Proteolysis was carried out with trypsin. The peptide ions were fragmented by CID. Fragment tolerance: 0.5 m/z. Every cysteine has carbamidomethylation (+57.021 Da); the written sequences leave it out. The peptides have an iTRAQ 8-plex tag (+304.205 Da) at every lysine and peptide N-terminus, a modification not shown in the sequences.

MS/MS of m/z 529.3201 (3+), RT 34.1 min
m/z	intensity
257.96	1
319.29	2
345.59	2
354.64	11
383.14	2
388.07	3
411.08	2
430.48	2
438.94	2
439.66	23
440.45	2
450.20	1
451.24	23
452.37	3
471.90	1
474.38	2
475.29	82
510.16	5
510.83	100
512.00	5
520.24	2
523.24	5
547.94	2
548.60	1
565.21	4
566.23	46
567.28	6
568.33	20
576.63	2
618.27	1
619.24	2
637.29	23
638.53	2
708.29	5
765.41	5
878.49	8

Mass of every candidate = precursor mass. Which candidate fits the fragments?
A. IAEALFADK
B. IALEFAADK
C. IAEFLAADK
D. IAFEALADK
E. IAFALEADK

Candidate C. Matching b and y ions: 5 for A, 7 for B, 10 for C, 7 for D and 6 for E.

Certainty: very high, 99%
Ion assignments: 451.24 [y1], 566.23 [y2], 637.29 [y3], 319.29 [y3++], 708.29 [y4], 354.64 [y4++], 411.08 [y5++], 618.27 [b3], 765.41 [b4], 383.14 [b4++], 878.49 [b5], 439.66 [b5++], 475.29 [b6++], 510.83 [b7++], 568.33 [b8++], 619.24 [y3-H2O], 523.24 [precursor-H2O+++], 452.37 [y1 iso1], 567.28 [y2 iso1]